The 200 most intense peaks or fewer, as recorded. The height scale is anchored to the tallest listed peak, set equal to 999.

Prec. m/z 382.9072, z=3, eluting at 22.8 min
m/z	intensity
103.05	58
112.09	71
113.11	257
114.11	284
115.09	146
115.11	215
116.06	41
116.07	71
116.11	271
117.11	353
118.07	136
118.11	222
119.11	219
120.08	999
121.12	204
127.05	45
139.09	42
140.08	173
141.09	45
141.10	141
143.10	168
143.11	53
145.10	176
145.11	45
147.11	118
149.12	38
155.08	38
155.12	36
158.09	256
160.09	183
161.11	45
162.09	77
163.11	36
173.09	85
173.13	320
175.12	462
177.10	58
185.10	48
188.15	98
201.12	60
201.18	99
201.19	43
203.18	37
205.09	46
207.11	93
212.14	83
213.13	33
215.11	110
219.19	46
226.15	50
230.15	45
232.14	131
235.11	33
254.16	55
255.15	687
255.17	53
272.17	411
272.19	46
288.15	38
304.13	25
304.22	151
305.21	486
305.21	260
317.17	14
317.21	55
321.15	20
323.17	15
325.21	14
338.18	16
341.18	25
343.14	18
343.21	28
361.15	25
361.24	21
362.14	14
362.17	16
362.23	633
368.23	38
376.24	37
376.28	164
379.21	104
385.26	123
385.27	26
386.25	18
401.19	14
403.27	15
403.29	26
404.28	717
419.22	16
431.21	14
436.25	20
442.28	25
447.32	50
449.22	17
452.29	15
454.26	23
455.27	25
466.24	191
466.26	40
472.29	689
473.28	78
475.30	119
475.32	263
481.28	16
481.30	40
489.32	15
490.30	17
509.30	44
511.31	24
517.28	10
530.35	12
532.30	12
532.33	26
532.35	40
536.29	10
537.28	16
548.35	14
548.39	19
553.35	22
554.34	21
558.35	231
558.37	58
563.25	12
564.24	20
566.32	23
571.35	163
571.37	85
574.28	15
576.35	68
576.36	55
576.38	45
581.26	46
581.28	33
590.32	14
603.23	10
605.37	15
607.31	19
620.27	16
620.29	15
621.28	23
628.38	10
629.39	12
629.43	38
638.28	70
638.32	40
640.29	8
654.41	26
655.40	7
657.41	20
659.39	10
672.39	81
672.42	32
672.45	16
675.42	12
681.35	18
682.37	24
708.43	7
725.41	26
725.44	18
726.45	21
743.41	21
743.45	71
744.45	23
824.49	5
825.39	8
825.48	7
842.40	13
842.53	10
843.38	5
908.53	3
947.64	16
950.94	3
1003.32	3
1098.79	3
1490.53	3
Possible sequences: {"(+304.21)-VATVSLPR": "secure"}
Mods: an iTRAQ 8-plex tag on the N-terminus; Chemical formula: C44[13C]7H91N14[15N]O14; Theoretical neutral mass: 1145.7075 Da; Bonds covered: 7 of 7; Protein's organism: Sus scrofa; Observed mass: 1145.700 Da; Order taken from the database: none
Ion assignments:
112.09 Imm-R-NH3
113.11 reporter
114.11 reporter
115.11 reporter
116.11 reporter
117.11 reporter
118.11 reporter
119.11 reporter
121.12 reporter
155.08 internal-AT-H2O
158.09 y1-NH3
173.09 internal-AT
173.13 internal-TV-CO
175.12 y1
201.12 internal-TV
254.16 y2-H2O
255.15 y2-NH3
272.17 y2
288.15 internal-TVS
305.21 whole tag
368.23 y3-NH3
376.28 a1
385.26 y3
404.28 b1
447.32 a2
455.27 y4-NH3
472.29 y4
475.32 b2
553.35 y5-H2O
558.35 b3-H2O
571.35 y5
576.36 b3
657.41 b4-H2O
672.39 y6
675.42 b4
725.41 y7-H2O
743.45 y7
744.45 y7 13C

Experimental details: Sample from Mus musculus. Conditions of this sample: material: cultured fibroblast cells; time: 24 h treatment; medium: DMEM with 10% fetal bovine serum; mixed in run: normal NIH-3T3 and Ras-transformed NIH-3T3 cells treated with vehicle (DMSO), geldanamycin, PU-H71 or pochoxime A. The peptides come from proteins digested with trypsin. MS instrument: TripleTOF 5600.